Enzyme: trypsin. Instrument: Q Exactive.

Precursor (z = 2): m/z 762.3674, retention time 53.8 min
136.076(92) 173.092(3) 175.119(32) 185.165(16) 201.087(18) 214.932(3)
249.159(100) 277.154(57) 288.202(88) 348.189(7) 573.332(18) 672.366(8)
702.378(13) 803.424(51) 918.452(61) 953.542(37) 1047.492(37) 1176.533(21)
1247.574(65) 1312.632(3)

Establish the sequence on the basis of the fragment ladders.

The 2+ precursor ion, m/z 762.3674, has neutral mass 1522.720 Da.

From a start of water plus a proton (19.018), the y ions read from the C-terminal end:
y1 175.119: +156.101 = R
y2 288.202: +113.083 = L/I
y ion 573.332: +285.130 = a gap that may be E + R, or V + W (this step gives no order)
y ion 702.378: +129.046 = E
y ion 803.424: +101.046 = T
y ion 918.452: +115.028 = D
y ion 1047.492: +129.040 = E
y ion 1176.533: +129.041 = E
y ion 1247.574: +71.041 = A
Final y -> MH+: 276.15 = a gap that may be L/I + Y (this step gives no order)

The b series goes from the N-terminus, and its starting value is a proton (1.007):
b2 277.154: +276.147 = a gap that may be L/I + Y (this step gives no order)
b3 348.189: +71.035 = A

These singly charged ions give only part of the sequence: [276.147]AEEDTE[285.130]LR. L is written for L/I.

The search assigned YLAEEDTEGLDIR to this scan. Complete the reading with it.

276.147: YL, 276.147 by calculation
285.130: GLD, 285.132 by calculation
Its calculated mass is 1522.715 Da, and the precursor gives 1522.720.

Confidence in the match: high
Peak identities: 136.08 imm. Y, 173.09 internal AE-CO, 175.12 y1, 201.09 internal AE, 249.16 a2, 277.15 b2, 288.20 y2, 348.19 b3, 573.33 y5, 702.38 y6, 803.42 y7, 918.45 y8, 1047.49 y9, 1176.53 y10, 1247.57 y11